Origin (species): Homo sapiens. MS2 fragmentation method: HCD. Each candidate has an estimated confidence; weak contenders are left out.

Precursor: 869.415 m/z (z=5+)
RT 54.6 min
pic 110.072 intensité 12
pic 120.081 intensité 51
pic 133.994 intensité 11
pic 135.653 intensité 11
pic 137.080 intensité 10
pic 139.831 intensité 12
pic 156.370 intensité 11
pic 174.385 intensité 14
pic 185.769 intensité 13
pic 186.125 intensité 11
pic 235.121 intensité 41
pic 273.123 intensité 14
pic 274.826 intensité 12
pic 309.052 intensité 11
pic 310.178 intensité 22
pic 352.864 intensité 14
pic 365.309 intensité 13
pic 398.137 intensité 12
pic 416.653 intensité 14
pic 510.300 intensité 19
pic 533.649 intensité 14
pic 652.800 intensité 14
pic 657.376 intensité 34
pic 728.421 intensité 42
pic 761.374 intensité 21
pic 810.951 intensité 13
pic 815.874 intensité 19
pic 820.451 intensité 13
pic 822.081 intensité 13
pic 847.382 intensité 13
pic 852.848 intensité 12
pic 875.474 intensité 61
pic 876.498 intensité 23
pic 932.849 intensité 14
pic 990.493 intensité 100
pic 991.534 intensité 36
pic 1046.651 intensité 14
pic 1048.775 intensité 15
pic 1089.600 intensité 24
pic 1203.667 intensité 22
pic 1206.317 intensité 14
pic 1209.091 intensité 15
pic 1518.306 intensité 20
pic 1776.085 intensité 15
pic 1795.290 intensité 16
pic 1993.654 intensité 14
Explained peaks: y2 at 310.178; y4 at 510.300; y5 at 657.376; y7 at 875.474; y8 at 990.493; b2 at 235.121; b7 at 761.374; internal-SAN at 273.123; immonium H at 110.072; immonium F at 120.081
Possible peptides:
1. HPNSPLDEENLTQENQDRGTHVDLGLASANVDFAFSLYK with an M+1 precursor, very weak
2. HPNSPLDEENLTQEN[Deamidated]QDRGTHVDLGLASANVDFAFSLYK, very weak
3. HPNSPLDEEN[Deamidated]LTQENQDRGTHVDLGLASANVDFAFSLYK, very weak
4. HPNSPLDEENLTQENQDRGTHVDLGLASAN[Deamidated]VDFAFSLYK, very weak